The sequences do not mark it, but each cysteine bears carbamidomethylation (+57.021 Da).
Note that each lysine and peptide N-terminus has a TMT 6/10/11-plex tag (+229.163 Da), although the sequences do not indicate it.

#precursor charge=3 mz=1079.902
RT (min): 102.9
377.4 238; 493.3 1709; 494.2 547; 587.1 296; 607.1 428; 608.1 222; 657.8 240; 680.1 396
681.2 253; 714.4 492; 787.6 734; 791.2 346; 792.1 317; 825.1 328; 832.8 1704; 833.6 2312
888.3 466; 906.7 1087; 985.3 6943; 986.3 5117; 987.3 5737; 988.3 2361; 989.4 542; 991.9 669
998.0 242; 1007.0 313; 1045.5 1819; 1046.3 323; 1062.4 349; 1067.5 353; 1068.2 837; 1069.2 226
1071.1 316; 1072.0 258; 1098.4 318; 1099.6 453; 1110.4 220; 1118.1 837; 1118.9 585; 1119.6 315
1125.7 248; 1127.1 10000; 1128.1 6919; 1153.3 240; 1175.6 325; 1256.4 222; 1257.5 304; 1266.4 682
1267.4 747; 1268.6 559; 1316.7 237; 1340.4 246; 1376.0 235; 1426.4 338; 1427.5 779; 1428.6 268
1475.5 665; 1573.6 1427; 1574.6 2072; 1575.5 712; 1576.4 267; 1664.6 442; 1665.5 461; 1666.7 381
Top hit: FPGQNTLPGDGLFPLNNQLPPPSSTFPR - very likely
Modified residues: only the fixed ones
Elemental formula: C146[13C]4H226N37[15N]O42
Explained intensity: 60%
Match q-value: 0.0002
Observed mass: 3236.684 Da
Order not fixed by the main ion series: F1-L7, P8-D10, G11-L12, P14-N16, N17-Q18, P22-S23, S24-R28
Peak labels: 493.3: y9^2, 607.1: y5, 608.1: y5 isotope, 791.2: y7, 832.8: y15^2, 888.3: y8, 906.7: y16^2, 985.3: y9, 986.3: y9 isotope, 987.3: b7, 988.3: b7 isotope, 1067.5: b8-17, 1068.2: y20-18^2, 1098.4: y10, 1118.1: b19-18^2, 1127.1: b19^2, 1175.6: b20^2, 1256.4: b10, 1340.4: y12, 1426.4: b12, 1573.6: b13, 1664.6: y15, 1665.5: y15 isotope

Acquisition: The sample was taken from Mus musculus. Digestion protease: trypsin. Frag. method: CID. Fragment masses are of low resolution, good to about 0.5 m/z.